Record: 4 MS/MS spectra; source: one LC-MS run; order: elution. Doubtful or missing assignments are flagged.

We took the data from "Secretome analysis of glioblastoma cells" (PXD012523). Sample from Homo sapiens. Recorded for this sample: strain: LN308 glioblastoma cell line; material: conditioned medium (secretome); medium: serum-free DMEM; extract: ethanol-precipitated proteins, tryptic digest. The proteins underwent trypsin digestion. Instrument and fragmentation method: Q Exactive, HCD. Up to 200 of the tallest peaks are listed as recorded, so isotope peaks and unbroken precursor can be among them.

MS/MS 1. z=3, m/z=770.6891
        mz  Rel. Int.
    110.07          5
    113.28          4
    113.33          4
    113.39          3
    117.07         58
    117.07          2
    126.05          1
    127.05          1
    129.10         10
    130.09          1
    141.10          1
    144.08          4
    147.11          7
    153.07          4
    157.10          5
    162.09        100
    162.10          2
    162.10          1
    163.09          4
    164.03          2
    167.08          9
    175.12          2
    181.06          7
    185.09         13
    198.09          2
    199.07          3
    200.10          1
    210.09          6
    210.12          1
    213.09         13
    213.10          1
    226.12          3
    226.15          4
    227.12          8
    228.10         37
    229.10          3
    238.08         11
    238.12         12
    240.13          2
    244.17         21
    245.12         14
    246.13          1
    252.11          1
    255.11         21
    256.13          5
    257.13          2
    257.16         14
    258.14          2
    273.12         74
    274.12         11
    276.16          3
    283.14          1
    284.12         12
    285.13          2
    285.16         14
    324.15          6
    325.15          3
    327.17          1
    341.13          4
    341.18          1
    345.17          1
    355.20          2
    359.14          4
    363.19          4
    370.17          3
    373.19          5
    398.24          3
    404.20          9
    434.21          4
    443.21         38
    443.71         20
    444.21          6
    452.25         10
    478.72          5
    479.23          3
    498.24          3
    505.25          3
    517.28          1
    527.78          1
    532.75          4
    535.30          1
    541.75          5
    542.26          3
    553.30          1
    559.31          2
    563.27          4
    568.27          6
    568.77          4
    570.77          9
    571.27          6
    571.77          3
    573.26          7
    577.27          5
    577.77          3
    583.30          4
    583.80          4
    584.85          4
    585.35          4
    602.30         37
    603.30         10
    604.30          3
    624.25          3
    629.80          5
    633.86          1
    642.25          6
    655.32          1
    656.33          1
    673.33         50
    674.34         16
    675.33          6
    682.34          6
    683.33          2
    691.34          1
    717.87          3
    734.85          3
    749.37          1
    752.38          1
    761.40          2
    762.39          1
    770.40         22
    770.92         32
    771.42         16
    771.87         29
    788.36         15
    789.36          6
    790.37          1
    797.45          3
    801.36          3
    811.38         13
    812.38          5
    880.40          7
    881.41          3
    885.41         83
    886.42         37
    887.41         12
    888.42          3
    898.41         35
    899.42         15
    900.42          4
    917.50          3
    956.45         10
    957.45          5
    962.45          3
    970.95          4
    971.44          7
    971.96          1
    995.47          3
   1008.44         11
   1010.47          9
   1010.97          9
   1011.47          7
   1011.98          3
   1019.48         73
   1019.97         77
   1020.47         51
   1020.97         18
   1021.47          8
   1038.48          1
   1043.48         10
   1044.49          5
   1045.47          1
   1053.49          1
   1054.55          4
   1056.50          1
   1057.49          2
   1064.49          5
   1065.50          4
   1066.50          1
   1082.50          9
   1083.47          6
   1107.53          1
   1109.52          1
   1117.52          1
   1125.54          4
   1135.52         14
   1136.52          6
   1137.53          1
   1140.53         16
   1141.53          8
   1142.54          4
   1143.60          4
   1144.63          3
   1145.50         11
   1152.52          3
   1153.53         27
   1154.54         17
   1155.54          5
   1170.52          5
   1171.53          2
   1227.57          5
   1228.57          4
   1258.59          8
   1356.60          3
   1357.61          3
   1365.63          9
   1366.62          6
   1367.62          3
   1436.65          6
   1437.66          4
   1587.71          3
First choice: [Carbamidomethyl]-SQPPEKTEESPSAPDAPTC[Carbamidomethyl]PK
Reliability: 75%
Close rivals: anything else, probability 25%
Marked peaks: 885.41 is y8; 1019.97 is y19^2 isotope; 273.12 is b2; 1019.48 is y19^2; 117.07 is a1; 1020.47 is y19^2 2nd isotope; 673.33 is y6; 443.21 is y8^2; 602.30 is y5; 886.42 is y8 isotope; 244.17 is y2; 255.11 is b2-18; 443.71 is y8^2 isotope; 1020.97 is y19^2 3rd isotope; 1140.53 is y11; 674.34 is y6 isotope; 788.36 is y7; 245.12 is a2; 213.09 is PD internal; 185.09 is SP internal; 284.12 is APD internal; 238.12 is PSA-18 internal; 887.41 is y8 2nd isotope; 274.12 is b2 isotope; 956.45 is y9; 129.10 is y1-18; 452.25 is PPEK internal; 1043.48 is y10; 603.30 is y5 isotope; 1010.47 is y19-18^2; 1010.97 is y19-18^2 isotope; 167.08 is SP-18 internal; 570.77 is y11^2; 404.20 is y3; 1141.53 is y11 isotope; 147.11 is y1; 1011.47 is y19-18^2 2nd isotope; 324.15 is PPE internal; 571.27 is y11^2 isotope; 789.36 is y7 isotope; 444.21 is y8^2 2nd isotope; 642.25 is PDAPTC[Carbamidomethyl] internal; 682.34 is PPEKTE internal; 157.10 is SP-28 internal; 256.13 is PSA internal; 1227.57 is y12; 957.45 is y9 isotope; 1044.49 is y10 isotope; 1170.52 is b10; 478.72 is y9^2; 226.15 is y2-18; 1228.57 is y12 isotope; 970.95 is y18^2; 1142.54 is y11 2nd isotope; 341.13 is PTC[Carbamidomethyl]-18 internal; 359.14 is PTC[Carbamidomethyl] internal; 479.23 is y9^2 isotope; 1152.52 is b10-18; 604.30 is y5 2nd isotope; 1011.98 is y19-18^2 3rd isotope; 1357.61 is y13 isotope; 505.25 is y4; 571.77 is y11^2 2nd isotope; 370.17 is b3; 1356.60 is y13; 888.42 is y8 3rd isotope; 226.12 is QP internal; 258.14 is EK internal; 355.20 is PEK internal; 257.13 is PSA internal isotope; 1171.53 is b10 isotope; 240.13 is EK-18 internal; 285.13 is APD internal isotope; 246.13 is a2 isotope; 553.30 is PPEKT internal; 655.32 is y6-18; 130.09 is y1-17

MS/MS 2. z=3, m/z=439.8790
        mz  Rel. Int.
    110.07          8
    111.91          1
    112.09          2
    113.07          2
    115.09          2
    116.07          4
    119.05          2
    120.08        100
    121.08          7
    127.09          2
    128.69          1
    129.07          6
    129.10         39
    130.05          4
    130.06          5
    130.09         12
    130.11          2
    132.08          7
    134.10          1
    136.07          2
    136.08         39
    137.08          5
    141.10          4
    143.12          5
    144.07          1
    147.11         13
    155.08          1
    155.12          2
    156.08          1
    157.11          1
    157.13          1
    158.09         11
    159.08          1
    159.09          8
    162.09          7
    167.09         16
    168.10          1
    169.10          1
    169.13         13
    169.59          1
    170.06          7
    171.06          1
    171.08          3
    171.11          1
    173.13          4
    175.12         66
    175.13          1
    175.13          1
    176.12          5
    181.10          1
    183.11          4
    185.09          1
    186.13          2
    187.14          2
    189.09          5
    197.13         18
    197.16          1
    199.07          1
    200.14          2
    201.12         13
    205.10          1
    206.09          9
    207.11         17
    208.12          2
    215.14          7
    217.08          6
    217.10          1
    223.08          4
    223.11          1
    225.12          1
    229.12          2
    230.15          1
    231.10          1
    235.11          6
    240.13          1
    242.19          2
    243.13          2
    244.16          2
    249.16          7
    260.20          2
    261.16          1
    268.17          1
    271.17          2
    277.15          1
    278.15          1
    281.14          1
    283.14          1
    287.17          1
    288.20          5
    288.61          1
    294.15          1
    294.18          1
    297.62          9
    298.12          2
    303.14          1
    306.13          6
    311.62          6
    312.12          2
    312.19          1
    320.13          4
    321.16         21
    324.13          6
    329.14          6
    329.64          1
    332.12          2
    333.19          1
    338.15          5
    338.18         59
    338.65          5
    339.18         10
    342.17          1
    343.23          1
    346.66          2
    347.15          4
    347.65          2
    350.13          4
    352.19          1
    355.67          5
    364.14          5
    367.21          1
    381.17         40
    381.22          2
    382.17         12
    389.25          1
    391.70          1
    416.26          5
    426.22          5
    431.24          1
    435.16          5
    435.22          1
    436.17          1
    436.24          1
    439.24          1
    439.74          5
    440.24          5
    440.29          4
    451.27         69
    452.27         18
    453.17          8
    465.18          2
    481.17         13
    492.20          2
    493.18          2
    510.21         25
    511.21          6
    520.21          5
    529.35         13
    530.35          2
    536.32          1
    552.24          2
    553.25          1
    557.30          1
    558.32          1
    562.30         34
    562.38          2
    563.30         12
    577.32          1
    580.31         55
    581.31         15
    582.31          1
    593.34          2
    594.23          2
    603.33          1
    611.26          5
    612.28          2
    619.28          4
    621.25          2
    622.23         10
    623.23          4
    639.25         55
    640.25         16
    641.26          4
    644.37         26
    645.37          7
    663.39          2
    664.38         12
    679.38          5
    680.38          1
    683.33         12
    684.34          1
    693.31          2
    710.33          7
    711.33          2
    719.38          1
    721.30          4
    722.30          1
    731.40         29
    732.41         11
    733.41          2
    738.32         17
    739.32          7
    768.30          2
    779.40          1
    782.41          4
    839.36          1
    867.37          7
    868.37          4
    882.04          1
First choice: [Carbamidomethyl]-WHEEVEIYR
Reliability: 50%
Close rivals: WH[Carbamidomethyl]EEVEIYR, probability 25%; anything else, probability 25%
Localization is not certain.
Marked peaks, assuming the first: 451.27 is y3; 175.12 is y1; 338.18 is y2; 639.25 is b4; 580.31 is y4; 381.17 is b2; 136.08 is imm Y; 562.30 is y4-18; 510.21 is b3; 321.16 is y2-17; 452.27 is y3 isotope; 738.32 is b5; 640.25 is b4 isotope; 581.31 is y4 isotope; 201.12 is EV-28 internal; 563.30 is y4-18 isotope; 382.17 is b2 isotope; 158.09 is y1-17; 339.18 is y2 isotope; 159.09 is imm W; 110.07 is imm H; 249.16 is IY-28 internal; 739.32 is b5 isotope; 215.14 is EI-28 internal; 710.33 is a5; 867.37 is b6; 511.21 is b3 isotope; 611.26 is a4; 176.12 is y1 isotope; 137.08 is imm Y isotope; 679.38 is y5; 320.13 is b4^2; 641.26 is b4 2nd isotope; 868.37 is b6 isotope; 229.12 is EV internal; 492.20 is b3-18; 711.33 is a5 isotope; 243.13 is EI internal; 112.09 is imm R-17; 225.12 is EI-18 internal; 582.31 is y4 2nd isotope; 680.38 is y5 isotope; 839.36 is a6; 157.11 is y1-18; 277.15 is IY internal; 169.59 is y2^2

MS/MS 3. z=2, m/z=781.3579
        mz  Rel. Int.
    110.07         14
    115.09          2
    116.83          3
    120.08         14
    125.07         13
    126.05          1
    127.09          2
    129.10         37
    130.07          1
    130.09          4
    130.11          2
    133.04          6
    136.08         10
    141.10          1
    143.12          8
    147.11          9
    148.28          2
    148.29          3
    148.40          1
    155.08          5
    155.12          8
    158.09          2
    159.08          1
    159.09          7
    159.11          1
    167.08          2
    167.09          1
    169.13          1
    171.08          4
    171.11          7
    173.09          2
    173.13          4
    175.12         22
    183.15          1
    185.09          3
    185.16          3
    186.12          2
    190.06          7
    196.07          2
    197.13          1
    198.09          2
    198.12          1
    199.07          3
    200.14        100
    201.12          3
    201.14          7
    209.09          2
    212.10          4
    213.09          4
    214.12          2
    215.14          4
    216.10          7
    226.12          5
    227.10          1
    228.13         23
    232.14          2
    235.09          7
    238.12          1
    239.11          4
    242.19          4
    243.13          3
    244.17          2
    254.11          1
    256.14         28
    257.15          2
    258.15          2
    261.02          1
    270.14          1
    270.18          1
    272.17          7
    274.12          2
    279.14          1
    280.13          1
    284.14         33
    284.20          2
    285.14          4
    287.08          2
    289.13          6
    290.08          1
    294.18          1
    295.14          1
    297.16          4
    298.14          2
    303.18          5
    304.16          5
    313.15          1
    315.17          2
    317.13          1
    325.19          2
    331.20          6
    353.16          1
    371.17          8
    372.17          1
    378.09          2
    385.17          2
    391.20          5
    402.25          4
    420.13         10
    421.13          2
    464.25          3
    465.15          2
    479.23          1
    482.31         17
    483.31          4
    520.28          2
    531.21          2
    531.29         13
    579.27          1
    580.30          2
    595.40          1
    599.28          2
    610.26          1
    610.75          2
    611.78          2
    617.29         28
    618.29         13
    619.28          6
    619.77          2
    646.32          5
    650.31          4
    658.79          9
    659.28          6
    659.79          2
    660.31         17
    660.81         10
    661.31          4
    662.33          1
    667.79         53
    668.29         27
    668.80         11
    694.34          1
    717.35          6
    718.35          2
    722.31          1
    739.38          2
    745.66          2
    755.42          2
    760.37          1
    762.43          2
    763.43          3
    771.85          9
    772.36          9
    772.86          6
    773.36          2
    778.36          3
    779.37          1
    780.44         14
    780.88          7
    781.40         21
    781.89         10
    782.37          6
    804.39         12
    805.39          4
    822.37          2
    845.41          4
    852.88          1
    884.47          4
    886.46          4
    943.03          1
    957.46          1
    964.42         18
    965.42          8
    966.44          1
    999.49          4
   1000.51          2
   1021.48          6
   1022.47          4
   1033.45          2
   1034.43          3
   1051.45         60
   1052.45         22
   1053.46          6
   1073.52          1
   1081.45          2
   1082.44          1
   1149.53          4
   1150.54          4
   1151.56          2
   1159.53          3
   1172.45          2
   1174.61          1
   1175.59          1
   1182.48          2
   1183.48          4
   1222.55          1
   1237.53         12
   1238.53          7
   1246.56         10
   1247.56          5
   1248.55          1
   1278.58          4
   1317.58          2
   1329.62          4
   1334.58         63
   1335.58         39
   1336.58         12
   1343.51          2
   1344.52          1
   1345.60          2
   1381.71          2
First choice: QSVSC[Carbamidomethyl]DEC[Carbamidomethyl]IPLPR picked at isotope +1
Reliability: 85%
Close rivals: anything else, probability 15%
Monoisotopic mass: 1559.7072 Da; From protein: Serine/threonine-protein phosphatase 2A activator (PTPA, Q15257)
Marked peaks: 175.12 is y1; 482.31 is y4; 1246.56 is y10; 771.85 is precursor-18^2; 272.17 is y2; 216.10 is b2; 133.04 is imm C(cam); 1247.56 is y10 isotope; 999.49 is y8; 884.47 is y7; 297.16 is b3-18; 483.31 is y4 isotope; 1159.53 is y9; 199.07 is b2-17; 198.09 is b2-18; 385.17 is b4-17; 1000.51 is y8 isotope; 315.17 is b3; 755.42 is y6; 158.09 is y1-17; 298.14 is b3-17; 595.40 is y5

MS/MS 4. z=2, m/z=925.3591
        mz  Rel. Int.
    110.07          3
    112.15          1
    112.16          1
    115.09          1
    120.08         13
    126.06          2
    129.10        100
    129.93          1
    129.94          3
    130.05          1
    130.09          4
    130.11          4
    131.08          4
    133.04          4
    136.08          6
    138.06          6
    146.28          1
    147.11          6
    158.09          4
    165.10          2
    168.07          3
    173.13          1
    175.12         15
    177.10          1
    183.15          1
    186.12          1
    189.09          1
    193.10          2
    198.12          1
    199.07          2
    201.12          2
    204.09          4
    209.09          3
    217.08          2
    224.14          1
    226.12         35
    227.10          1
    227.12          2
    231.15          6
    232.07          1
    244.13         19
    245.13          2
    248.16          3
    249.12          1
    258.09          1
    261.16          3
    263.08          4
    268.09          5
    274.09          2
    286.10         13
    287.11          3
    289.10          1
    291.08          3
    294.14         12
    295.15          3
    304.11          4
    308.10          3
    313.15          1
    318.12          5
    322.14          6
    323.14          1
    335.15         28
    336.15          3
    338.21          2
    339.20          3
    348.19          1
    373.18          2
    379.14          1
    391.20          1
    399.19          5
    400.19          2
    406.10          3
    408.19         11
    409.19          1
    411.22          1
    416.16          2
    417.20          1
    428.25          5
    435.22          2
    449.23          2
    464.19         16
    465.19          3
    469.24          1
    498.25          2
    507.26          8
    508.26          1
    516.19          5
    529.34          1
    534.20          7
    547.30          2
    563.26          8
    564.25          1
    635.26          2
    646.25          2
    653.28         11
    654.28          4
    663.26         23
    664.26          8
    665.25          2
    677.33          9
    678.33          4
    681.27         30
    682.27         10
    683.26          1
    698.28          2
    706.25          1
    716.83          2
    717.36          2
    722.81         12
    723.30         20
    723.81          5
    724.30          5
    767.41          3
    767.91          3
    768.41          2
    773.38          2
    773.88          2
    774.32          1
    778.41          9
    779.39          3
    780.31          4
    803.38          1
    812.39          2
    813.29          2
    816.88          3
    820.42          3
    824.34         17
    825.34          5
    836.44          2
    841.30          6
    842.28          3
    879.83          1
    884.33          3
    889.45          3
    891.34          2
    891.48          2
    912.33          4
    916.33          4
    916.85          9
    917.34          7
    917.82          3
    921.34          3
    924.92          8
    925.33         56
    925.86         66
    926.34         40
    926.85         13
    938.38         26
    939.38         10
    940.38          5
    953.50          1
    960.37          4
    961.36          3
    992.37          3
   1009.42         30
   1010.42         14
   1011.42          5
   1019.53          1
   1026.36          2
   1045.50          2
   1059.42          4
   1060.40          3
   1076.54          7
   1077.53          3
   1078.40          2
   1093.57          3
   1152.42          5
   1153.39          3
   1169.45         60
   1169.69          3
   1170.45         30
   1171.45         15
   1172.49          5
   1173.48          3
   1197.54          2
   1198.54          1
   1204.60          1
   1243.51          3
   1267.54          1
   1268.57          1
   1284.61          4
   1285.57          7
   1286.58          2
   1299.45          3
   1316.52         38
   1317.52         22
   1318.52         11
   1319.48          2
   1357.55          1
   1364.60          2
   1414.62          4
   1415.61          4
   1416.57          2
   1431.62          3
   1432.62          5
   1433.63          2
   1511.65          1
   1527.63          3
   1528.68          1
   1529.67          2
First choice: C[Pyro-carbamidomethyl]FDKFC[Carbamidomethyl]ANTC[Carbamidomethyl]VEC[Carbamidomethyl]R
Reliability: 75%
Close rivals: anything else, probability 25%
Marked peaks: 1169.45 is y9; 1316.52 is y10; 1009.42 is y8; 681.27 is b5; 1170.45 is y9 isotope; 335.15 is y2; 938.38 is y7; 663.26 is b5-18; 1317.52 is y10 isotope; 723.30 is y5; 244.13 is DK internal; 824.34 is y6; 464.19 is y3; 175.12 is y1; 1171.45 is y9 2nd isotope; 1010.42 is y8 isotope; 120.08 is imm F; 722.81 is y11^2; 1318.52 is y10 2nd isotope; 653.28 is a5; 682.27 is b5 isotope; 939.38 is y7 isotope; 916.85 is precursor-17^2; 664.26 is b5-18 isotope; 563.26 is y4; 917.34 is precursor-17^2 isotope; 534.20 is b4; 841.30 is b6; 825.34 is y6 isotope; 724.30 is y5 isotope; 516.19 is b4-18; 1011.42 is y8 2nd isotope; 940.38 is y7 2nd isotope; 1152.42 is y9-17; 318.12 is y2-17; 912.33 is b7; 158.09 is y1-17; 133.04 is imm C(cam); 263.08 is a2; 654.28 is a5 isotope; 291.08 is b2; 308.10 is FC[Carbamidomethyl] internal; 406.10 is b3; 336.15 is y2 isotope; 245.13 is DK internal isotope; 391.20 is FDK internal; 232.07 is C[Carbamidomethyl]A internal; 379.14 is FC[Carbamidomethyl]A internal